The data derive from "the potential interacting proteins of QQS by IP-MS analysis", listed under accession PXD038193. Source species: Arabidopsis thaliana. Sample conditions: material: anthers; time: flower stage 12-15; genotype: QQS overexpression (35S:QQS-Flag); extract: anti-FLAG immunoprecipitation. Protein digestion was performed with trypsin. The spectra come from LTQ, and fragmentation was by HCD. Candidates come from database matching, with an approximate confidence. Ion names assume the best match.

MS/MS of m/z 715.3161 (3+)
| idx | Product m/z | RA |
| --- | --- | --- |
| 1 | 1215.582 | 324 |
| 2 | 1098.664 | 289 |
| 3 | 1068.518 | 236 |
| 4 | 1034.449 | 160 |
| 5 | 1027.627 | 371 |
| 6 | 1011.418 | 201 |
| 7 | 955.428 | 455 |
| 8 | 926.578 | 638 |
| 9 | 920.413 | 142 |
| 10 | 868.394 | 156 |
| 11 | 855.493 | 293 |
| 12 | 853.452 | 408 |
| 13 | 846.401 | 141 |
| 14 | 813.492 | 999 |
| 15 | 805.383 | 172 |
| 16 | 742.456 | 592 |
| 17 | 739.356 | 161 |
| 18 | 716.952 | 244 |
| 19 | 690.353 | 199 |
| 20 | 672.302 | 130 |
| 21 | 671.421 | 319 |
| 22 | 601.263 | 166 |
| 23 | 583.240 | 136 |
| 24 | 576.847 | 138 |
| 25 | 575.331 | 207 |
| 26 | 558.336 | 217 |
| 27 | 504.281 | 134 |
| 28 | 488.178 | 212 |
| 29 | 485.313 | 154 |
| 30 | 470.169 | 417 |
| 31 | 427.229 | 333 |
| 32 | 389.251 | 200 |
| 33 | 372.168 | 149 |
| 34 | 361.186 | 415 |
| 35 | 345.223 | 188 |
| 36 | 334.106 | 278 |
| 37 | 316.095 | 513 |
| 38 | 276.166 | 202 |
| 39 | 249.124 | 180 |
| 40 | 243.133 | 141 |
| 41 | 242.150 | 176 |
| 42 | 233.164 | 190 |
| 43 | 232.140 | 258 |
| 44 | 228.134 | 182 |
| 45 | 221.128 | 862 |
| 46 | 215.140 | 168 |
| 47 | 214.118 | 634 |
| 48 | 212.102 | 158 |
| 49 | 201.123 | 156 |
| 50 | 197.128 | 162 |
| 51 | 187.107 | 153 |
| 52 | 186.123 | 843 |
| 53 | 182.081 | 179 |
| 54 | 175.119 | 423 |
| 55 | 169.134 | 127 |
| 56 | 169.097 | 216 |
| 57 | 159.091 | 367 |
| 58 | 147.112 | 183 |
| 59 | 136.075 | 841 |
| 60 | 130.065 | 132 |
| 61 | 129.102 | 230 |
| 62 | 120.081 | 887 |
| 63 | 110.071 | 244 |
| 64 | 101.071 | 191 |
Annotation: imm F at 120.081; a2 at 221.128; y3-18^2+ at 186.123; imm Y at 136.075; y1 at 175.119; imm W at 159.091; imm H at 110.071; y4 at 575.331; y2 at 276.166; b8 at 1011.418; y3 at 389.251; y5 at 690.353; b2 at 249.124; y6 at 805.383; y8 at 1034.449; int AYH at 372.168; y7 at 920.413
Proposed sequence: TFAYHFEDVNDDDWITR - 99%
Mods: none; Elemental formula: C97H130N24O32; Calculated mass: 2142.9283 Da; Backbone bonds with an ion: 10 of 16; Neutral mass: 2142.926 Da